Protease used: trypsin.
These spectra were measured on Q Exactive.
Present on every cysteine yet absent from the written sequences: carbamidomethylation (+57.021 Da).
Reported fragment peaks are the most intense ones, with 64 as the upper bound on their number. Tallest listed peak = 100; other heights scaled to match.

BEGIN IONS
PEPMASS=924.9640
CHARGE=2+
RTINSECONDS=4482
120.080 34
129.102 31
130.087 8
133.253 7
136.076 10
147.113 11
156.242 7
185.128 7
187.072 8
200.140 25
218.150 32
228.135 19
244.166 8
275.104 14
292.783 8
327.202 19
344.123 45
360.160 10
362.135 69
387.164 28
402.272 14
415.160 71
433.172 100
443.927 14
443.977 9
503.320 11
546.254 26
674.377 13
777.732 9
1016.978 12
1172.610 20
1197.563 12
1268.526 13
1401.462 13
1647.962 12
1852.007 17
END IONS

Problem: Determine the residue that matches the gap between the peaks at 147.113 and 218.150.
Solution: Gap of 71.037 observed, consistent with residue mass 71.037 for alanine (A).

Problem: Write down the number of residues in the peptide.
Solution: Length: 18 residues.

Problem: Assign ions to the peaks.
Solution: 147.113 y1+ +K; 218.150 y2+ +A; 402.272 y4+ +AI; 503.320 y5+ +T; 674.377 y7+ +GN; 275.104 b2+ +(-17.03)-QY; 362.135 b3+ +S; 433.172 b4+ +A; 546.254 b5+ +L; 129.102 y1-H2O+; 130.087 y1-NH3+; 200.140 y2-H2O+; 344.123 b3-H2O+; 415.160 b4-H2O+; 185.128 int. AL; 187.072 int. DA; 360.160 int. LMD; 136.076 immonium Y

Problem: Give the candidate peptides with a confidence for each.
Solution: (-17.03)-QYSALMDAAQLGNTAIAK
Reliability: 99%
Runners-up: n/a

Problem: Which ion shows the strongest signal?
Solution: m/z 433.172 corresponds to b4+, i.e. the first 4 residues (QYSA), charge 1+.

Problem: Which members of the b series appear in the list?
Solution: b2, b3, b4 and b5.

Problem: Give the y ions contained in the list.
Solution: y1, y2, y4, y5 and y7.